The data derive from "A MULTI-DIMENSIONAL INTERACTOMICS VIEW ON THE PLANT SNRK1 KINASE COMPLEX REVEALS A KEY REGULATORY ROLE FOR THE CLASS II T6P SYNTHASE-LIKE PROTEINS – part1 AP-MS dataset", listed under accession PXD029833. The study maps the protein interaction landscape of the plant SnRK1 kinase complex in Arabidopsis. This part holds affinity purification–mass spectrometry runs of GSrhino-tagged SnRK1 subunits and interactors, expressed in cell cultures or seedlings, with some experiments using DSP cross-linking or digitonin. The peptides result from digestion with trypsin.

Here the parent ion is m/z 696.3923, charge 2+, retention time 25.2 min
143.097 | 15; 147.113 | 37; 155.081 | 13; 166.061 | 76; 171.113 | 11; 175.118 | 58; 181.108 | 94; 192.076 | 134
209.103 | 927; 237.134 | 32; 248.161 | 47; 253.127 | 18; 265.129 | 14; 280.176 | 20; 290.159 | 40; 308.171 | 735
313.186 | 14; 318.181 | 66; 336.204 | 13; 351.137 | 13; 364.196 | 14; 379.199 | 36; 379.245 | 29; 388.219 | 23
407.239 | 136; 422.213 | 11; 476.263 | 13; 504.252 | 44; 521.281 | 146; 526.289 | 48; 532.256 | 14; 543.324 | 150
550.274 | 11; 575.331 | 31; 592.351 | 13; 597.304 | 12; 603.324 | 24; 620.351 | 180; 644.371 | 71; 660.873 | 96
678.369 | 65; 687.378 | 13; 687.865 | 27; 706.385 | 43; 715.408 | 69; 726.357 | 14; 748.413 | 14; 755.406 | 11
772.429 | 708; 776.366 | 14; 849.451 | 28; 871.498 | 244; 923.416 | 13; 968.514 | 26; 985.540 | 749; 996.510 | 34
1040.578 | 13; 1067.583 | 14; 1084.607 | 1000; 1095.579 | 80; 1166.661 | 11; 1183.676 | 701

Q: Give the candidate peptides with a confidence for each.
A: AHVVNVGATPGLTR (confidence 0.99)

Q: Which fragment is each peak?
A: [(155.081, "internal PG"), (171.113, "internal GL"), (175.118, "y1"), (181.108, "a2"), (209.103, "b2"), (237.134, "internal HV"), (280.176, "a3"), (290.159, "b3-H2O"), (308.171, "b3"), (313.186, "internal VVN"), (336.204, "internal HVV"), (379.245, "a4"), (407.239, "b4"), (504.252, "b5-NH3"), (521.281, "b5"), (543.324, "y5"), (592.351, "a6"), (603.324, "b6-NH3"), (620.351, "b6"), (644.371, "y6"), (660.873, "y13²⁺"), (687.378, "precursor-H2O²⁺"), (715.408, "y7"), (748.413, "b8"), (755.406, "y8-NH3"), (772.429, "y8"), (849.451, "b9"), (871.498, "y9"), (968.514, "y10-NH3"), (985.540, "y10"), (1067.583, "y11-NH3"), (1084.607, "y11"), (1183.676, "y12")]

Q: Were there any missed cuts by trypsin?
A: None were missed.

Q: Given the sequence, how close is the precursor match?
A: The calculated m/z comes out at 696.3913, for an error of +1.4 ppm.

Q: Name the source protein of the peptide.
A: Guanine nucleotide-binding protein-like NSN1 (NSN1, Q9M8Z5), residues 276 to 289 (other genes whose proteins hold it: 3).

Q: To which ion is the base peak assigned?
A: The ion at m/z 1084.607 is y11, corresponding to the last 11 residues (VNVGATPGLTR), charge 1+.